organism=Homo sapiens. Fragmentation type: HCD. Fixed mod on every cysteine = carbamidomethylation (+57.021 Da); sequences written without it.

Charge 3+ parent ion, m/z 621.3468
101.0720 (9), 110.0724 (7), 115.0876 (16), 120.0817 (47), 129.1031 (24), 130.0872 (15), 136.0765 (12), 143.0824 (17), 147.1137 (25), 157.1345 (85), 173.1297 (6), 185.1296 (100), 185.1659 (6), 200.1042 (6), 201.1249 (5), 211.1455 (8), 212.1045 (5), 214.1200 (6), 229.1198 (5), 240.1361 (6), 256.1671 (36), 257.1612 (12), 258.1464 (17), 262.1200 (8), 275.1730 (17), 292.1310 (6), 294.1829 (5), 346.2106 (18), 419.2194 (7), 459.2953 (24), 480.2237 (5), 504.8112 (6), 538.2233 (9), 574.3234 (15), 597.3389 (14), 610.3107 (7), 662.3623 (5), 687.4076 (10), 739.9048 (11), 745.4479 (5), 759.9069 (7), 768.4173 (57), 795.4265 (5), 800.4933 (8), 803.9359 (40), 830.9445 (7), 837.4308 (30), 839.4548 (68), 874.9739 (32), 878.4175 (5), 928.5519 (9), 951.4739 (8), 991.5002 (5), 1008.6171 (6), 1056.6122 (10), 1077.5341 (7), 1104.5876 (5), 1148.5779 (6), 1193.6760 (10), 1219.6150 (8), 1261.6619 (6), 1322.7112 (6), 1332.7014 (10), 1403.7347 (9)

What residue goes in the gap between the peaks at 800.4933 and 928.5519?
gap=128.0586; residue=glutamine (Q); residue mass=128.0586

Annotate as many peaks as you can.
y1 +K 147.11, y2 +Q 275.17, y3 +A 346.21, y4 +L 459.30, y5 +D 574.32, y6 +L 687.41, y7 +L 800.49, y8 +Q 928.55, y9 +Q 1056.61, y10 +H 1193.68, y10(2+) 597.34, y11 +E 1322.71, y13(2+) +GV 739.90, y14(2+) +G 768.42, y15(2+) +A 803.94, y16(2+) +A 839.45, y17(2+) +A 874.97, b2 +LA 185.13, b3 +A 256.17, b14 1403.73, y1-18 129.10, y1-17 130.09, y2-18 257.16, y2-17 258.15, y14-17(2+) 759.91, y15-17(2+) 795.43, y16-17(2+) 830.94, a2 157.13, int(AA-28) 115.09, int(AA) 143.08, int(AQ) 200.10, int(VE-28) 201.12, int(AAA) 214.12, int(VE) 229.12, imm Q 101.07, imm H 110.07

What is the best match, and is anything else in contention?
* LAAAGGVEHQQLLDLAQK | 0.99

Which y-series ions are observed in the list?
y1, y2, y3, y4, y5, y6, y7, y8, y9, y10, y11, y13, y14, y15, y16 and y17.

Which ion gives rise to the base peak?
The peak at m/z 185.1296 is the ion b2, which here means the first 2 residues (LA), charge 1+.

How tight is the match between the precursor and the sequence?
We calculate m/z 621.3425, so the error is +6.9 ppm.